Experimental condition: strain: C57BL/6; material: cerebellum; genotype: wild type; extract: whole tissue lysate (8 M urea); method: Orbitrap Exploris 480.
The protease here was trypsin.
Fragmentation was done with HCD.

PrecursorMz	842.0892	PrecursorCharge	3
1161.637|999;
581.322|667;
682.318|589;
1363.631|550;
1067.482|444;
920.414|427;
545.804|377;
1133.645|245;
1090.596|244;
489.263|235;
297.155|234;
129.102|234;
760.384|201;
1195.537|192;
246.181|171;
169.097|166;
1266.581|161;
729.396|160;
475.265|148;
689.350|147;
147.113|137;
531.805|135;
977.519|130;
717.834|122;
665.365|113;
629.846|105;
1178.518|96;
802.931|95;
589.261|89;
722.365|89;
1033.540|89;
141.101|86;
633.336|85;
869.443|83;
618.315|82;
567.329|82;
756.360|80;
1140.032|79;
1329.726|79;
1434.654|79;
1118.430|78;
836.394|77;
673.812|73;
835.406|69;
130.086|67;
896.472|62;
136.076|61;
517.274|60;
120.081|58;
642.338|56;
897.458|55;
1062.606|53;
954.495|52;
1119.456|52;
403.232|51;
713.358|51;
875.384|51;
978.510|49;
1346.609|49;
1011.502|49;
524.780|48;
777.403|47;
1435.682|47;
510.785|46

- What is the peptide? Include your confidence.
  KHERPESLLAPAQFC[Carbamidomethyl]AAEQDVK
Match confidence: 0.99

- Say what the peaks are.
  {"1161.637": "b10", "581.322": "b10^2+", "682.318": "y12^2+", "1363.631": "y12", "1067.482": "y9", "920.414": "y8", "545.804": "b9^2+", "1133.645": "a10", "1090.596": "b9", "489.263": "y4", "297.155": "int. PAQ", "129.102": "y1-18", "760.384": "y7", "1195.537": "y10", "246.181": "y2", "169.097": "int. AP", "1266.581": "y11", "729.396": "b13^2+", "689.350": "y6", "147.113": "y1", "977.519": "b8", "717.834": "y13^2+", "665.365": "b12^2+", "629.846": "b11^2+", "1178.518": "y10-17", "802.931": "b14^2+", "589.261": "y10-18^2+", "141.101": "int. AP-28", "618.315": "y5", "1140.032": "b20^2+", "1329.726": "b12", "1434.654": "y13", "673.812": "y12-17^2+", "130.086": "y1-17", "120.081": "imm. F", "1062.606": "a9", "1346.609": "y12-17", "777.403": "b6"}

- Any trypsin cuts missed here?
  Yes: after K1 (1 in all).

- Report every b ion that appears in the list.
  b6, b8, b9, b10, b11, b12, b13, b14 and b20.

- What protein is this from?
  Rho guanine nucleotide exchange factor 33 (Arhgef33, Q8BW86, Mus musculus), residues 553 to 574.

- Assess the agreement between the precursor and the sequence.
  The error is -3.3 ppm, given a calculated m/z of 842.0919.